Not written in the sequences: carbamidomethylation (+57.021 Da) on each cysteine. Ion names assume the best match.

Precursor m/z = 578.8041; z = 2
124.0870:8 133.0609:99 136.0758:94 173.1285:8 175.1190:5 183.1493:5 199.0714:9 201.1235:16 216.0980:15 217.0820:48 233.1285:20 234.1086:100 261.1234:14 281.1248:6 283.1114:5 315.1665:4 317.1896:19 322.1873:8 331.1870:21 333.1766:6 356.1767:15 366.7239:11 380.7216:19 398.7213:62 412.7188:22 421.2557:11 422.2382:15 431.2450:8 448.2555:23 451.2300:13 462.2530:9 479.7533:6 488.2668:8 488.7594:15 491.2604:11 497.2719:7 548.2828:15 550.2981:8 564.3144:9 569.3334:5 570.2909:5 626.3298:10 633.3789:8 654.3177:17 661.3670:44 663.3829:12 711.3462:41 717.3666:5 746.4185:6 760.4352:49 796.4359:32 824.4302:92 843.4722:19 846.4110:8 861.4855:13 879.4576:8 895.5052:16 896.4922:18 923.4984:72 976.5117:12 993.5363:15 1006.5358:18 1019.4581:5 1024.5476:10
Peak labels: 133.0609 y1 +N; 234.1086 y2 +T; 896.4922 y8; 993.5363 y9 +P; 497.2719 y9^2+; 261.1234 b2 +YP; 923.4984 b8; 462.2530 b8^2+; 1024.5476 b9 +T; 216.0980 y2-H2O; 217.0820 y2-NH3; 879.4576 y8-NH3; 976.5117 y9-NH3; 488.2668 y9-H2O^2+; 488.7594 y9-NH3^2+; 1006.5358 b9-H2O; 233.1285 a2; 895.5052 a8; 570.2909 parent-NH3^2+; 421.2557 int(HGII); 136.0758 imm. Y
Proposed sequence: YPIEHGIITN
Confidence: low, 55%
Alternative assignments: none found
Precursor neutral mass: 1155.594 Da

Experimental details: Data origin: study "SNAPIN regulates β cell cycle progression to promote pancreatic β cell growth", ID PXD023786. Sample species: Mus musculus. Experimental condition: strain: Min6; material: pancreatic beta cell line cells; treatment: anti-Flag pull-down; extract: Flag immunoprecipitation eluate. The proteins underwent trypsin digestion. The fragmentation method was HCD, and the measurements were made on Orbitrap Fusion Lumos.